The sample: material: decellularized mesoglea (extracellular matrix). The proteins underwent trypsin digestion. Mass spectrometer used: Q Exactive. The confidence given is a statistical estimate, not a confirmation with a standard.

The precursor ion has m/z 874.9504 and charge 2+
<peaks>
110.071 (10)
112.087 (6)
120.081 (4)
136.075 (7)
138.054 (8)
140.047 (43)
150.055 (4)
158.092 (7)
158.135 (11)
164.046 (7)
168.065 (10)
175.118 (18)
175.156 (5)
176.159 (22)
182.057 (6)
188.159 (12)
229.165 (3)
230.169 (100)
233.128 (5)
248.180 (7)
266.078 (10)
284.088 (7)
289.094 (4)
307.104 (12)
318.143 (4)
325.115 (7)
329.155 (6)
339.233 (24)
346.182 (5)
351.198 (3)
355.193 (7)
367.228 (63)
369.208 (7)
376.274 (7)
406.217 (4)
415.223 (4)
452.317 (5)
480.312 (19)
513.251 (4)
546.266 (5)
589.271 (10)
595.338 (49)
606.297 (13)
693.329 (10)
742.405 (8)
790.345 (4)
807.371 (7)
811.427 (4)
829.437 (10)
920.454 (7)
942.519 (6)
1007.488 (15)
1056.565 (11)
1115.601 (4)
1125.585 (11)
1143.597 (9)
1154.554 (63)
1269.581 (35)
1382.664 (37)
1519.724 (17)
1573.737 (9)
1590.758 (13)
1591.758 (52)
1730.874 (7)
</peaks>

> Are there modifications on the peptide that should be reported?
Yes; a TMT 6/10/11-plex tag on the N-terminus.

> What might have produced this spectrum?
[TMT6plex]-HIDFSLNSPYGGGR, probability 99%

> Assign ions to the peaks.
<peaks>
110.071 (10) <immonium H>
112.087 (6) <immonium R-NH3>
120.081 (4) <immonium F>
136.075 (7) <immonium Y>
138.054 (8) <?>
140.047 (43) <?>
150.055 (4) <?>
158.092 (7) <y_1-NH3+>
158.135 (11) <?>
164.046 (7) <?>
168.065 (10) <?>
175.118 (18) <y_1+>
175.156 (5) <?>
176.159 (22) <?>
182.057 (6) <?>
188.159 (12) <?>
229.165 (3) <?>
230.169 (100) <tag ion>
233.128 (5) <?>
248.180 (7) <?>
266.078 (10) <?>
284.088 (7) <?>
289.094 (4) <?>
307.104 (12) <?>
318.143 (4) <internal-PYG>
325.115 (7) <?>
329.155 (6) <y_4-NH3+>
339.233 (24) <a_1+>
346.182 (5) <y_4+>
351.198 (3) <?>
355.193 (7) <?>
367.228 (63) <b_1+>
369.208 (7) <?>
376.274 (7) <?>
406.217 (4) <?>
415.223 (4) <?>
452.317 (5) <a_2+>
480.312 (19) <b_2+>
513.251 (4) <?>
546.266 (5) <?>
589.271 (10) <y_6-NH3+>
595.338 (49) <b_3+>
606.297 (13) <y_6+>
693.329 (10) <y_7+>
742.405 (8) <b_4+>
790.345 (4) <y_8-NH3+>
807.371 (7) <y_8+>
811.427 (4) <b_5-H2O+>
829.437 (10) <b_5+>
920.454 (7) <y_9+>
942.519 (6) <b_6+>
1007.488 (15) <y_10+>
1056.565 (11) <b_7+>
1115.601 (4) <a_8+>
1125.585 (11) <b_8-H2O+>
1143.597 (9) <b_8+>
1154.554 (63) <y_11+>
1269.581 (35) <y_12+>
1382.664 (37) <y_13+>
1519.724 (17) <?>
1573.737 (9) <?>
1590.758 (13) <?>
1591.758 (52) <?>
1730.874 (7) <?>
</peaks>

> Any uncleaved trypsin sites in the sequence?
None present.

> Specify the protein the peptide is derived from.
Small ribosomal subunit protein uS4 (NEMVEDRAFT_v1g237468, A7SS49), residues 153 to 166 (other genes whose proteins hold it: 1).

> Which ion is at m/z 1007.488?
It is y_10+ at m/z 1007.488: the last 10 residues (SLNSPYGGGR), charge 1+.